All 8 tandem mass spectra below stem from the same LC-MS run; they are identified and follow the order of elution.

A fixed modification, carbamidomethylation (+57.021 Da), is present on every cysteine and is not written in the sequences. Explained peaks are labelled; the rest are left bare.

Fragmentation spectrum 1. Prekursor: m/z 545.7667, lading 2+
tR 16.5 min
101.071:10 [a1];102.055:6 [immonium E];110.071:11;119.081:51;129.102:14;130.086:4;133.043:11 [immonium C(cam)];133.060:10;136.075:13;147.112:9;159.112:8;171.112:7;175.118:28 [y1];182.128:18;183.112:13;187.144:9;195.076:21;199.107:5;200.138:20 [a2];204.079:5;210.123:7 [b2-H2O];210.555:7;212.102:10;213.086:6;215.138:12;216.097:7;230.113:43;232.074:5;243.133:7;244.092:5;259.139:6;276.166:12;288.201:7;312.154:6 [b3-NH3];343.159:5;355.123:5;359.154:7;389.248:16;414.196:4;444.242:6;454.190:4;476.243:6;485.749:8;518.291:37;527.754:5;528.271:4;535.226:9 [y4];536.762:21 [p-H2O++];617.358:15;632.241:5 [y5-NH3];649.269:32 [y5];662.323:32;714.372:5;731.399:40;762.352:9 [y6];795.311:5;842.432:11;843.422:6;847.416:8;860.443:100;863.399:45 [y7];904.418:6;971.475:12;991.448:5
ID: QVTINCAER [99%]
Mass error: -4.4 ppm
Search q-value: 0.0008
From protein: Uncharacterized protein LOC116290098 (LOC116290098, A0A6P8HD00)
Residues the ladder does not order: Q1-V2, C6-E8

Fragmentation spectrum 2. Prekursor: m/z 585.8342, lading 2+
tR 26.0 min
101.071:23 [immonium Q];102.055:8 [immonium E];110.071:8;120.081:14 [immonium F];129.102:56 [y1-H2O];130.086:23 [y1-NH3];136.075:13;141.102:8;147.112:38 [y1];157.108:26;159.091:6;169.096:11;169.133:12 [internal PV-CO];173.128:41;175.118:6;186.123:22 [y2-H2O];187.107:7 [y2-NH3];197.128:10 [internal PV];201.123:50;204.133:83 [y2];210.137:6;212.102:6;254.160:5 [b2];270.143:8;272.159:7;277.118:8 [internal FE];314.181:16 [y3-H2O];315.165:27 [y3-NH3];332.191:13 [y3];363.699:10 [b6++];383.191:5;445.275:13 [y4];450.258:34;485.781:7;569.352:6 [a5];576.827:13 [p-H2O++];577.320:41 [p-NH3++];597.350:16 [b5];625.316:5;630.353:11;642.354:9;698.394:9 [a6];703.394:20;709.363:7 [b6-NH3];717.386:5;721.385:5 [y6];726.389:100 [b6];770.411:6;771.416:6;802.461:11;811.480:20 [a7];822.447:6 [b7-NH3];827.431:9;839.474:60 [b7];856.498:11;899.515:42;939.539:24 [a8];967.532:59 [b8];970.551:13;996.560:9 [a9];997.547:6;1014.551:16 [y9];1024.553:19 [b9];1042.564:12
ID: RPPVFELQGK [99%]
Mass error: -1.6 ppm
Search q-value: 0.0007
From protein: Adenylyl cyclase-associated protein (LOC116292297, A0A6P8HGA7)
Residues the ladder does not order: P3-V4

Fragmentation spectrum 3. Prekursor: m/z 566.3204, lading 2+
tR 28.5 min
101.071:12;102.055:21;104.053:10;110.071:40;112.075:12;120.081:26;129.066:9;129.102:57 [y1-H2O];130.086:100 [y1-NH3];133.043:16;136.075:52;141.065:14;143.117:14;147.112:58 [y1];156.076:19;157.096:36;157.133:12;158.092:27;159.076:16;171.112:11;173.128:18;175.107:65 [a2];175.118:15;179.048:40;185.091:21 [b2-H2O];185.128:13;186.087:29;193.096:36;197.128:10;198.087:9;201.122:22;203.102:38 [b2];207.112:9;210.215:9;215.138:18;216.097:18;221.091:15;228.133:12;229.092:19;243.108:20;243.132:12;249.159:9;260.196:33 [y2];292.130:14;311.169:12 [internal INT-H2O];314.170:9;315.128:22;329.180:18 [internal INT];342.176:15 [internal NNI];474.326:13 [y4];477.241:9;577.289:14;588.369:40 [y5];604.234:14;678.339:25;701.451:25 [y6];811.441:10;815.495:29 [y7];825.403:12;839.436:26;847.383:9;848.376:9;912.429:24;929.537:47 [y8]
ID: TTNNINTIIK [99%]
Mass error: -2.9 ppm
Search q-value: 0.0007
From protein: Apoptosis inhibitor 5-like (LOC116306819, A0A6P8J5X7)
Residues the ladder does not order: T7-I8

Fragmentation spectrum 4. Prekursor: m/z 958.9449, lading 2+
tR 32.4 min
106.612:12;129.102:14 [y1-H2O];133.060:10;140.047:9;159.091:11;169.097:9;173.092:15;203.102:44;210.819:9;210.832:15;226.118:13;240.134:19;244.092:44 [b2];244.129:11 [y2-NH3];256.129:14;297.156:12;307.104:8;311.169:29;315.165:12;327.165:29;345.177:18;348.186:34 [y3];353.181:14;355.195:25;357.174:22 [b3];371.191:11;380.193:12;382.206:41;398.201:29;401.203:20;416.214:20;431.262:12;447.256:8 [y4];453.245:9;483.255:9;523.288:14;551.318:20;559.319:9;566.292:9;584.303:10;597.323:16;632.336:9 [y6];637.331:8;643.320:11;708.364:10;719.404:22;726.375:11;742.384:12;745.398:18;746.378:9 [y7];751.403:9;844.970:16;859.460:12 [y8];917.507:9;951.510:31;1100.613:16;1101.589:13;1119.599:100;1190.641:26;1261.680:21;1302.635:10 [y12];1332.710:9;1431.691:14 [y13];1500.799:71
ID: DQLEESNNQLNNAVSNK [99%]
Mass error: -6.2 ppm
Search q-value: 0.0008
From protein: Serine/threonine-protein kinase 31-like (LOC116298377, A0A6P8I296)
Residues the ladder does not order: D1-Q2, S6-Q9, N12-A13, S15-K17

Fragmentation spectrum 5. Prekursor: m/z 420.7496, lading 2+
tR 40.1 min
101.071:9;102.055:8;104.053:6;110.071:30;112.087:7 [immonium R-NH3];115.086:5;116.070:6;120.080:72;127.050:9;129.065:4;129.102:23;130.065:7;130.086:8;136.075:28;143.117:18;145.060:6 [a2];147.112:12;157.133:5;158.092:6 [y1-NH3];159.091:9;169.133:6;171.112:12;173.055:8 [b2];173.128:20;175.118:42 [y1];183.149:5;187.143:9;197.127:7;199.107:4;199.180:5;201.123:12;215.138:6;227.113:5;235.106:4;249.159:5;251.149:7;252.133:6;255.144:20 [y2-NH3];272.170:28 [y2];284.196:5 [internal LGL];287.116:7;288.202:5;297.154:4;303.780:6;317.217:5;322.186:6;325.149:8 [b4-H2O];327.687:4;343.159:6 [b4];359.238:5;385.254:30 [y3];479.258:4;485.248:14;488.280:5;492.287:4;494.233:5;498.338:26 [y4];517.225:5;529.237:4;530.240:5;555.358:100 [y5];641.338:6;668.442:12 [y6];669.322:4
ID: GDLGLLPR [99%]
Mass error: -2.2 ppm
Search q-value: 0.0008
Residues the ladder does not order: G1-D2

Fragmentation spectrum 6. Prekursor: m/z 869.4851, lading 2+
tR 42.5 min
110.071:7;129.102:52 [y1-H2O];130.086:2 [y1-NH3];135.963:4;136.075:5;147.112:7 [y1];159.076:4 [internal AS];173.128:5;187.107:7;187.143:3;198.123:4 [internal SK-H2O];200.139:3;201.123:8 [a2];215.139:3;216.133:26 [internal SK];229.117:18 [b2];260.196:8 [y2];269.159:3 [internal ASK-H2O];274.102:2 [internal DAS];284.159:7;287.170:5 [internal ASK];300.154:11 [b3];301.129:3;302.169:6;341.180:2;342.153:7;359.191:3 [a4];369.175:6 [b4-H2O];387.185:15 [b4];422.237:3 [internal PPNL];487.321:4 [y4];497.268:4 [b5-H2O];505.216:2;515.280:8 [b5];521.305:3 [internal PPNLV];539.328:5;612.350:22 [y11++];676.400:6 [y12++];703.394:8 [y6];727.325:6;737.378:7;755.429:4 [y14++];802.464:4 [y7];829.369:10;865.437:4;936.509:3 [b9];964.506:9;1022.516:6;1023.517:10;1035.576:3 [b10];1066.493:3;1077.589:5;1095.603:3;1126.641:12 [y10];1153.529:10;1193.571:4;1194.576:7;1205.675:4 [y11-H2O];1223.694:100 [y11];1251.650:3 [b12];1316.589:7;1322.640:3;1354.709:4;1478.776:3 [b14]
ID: IDASKPPNLVTDQVLK [99%]
Mass error: -6.7 ppm
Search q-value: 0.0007
From protein: Adenylate kinase (LOC116301898, A0A6P8IJK9)
Residues the ladder does not order: I1-D2, P7-L9, T11-D12, Q13-V14

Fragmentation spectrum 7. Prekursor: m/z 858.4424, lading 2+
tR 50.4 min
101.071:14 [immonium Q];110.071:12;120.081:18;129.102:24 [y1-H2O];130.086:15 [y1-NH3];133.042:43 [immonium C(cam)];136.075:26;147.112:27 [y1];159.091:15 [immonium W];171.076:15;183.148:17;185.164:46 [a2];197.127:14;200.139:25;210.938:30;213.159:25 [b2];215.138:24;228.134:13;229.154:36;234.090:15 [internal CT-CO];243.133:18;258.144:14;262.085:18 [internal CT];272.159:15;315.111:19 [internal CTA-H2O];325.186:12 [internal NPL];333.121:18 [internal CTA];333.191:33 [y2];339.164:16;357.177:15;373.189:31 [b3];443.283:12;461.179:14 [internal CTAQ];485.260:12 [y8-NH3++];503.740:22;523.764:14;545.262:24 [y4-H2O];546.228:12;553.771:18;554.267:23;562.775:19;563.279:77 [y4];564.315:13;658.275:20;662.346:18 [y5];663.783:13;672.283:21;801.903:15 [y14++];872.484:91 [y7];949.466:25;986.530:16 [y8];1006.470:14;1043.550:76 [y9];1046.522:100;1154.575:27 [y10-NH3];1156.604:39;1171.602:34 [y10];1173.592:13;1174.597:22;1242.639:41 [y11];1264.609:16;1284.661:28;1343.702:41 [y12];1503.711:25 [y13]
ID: LVCTAQGNPLVTEWK [99%]
Mass error: -0.6 ppm
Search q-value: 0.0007
Residues the ladder does not order: P9-L10, T12-E13

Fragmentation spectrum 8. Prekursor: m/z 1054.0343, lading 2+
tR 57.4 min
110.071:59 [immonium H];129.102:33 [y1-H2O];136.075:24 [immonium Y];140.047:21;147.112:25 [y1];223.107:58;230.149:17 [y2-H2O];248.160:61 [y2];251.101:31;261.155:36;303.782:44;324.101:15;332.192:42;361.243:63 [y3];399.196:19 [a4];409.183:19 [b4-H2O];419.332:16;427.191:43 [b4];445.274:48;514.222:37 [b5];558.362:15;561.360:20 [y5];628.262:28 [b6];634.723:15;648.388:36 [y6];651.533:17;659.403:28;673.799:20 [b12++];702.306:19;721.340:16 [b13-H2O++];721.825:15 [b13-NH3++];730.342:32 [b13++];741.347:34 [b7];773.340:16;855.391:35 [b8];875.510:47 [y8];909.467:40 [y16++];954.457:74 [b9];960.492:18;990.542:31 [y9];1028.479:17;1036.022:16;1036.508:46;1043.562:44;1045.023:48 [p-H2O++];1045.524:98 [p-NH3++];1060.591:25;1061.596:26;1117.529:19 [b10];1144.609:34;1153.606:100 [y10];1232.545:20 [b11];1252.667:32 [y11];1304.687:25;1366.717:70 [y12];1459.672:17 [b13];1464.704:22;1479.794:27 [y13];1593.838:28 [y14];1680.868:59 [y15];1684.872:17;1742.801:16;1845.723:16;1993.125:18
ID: TSTHSNLNVYDNLSSILTK [99%]
Mass error: -2.5 ppm
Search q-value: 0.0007
From protein: Radial spoke head protein 4 homolog A-like (LOC116302714, A0A6P8IN16)
Residues the ladder does not order: T1-T3, S15-I16

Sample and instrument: Organism(s): Actinia fragacea. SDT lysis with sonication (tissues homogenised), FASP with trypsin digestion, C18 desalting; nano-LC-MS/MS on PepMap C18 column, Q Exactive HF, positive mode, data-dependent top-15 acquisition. Sample conditions: extract: SDT buffer protein extract, trypsin digest. The protease used was trypsin. Peptides were fragmented with HCD and the spectra were recorded on Q Exactive HF.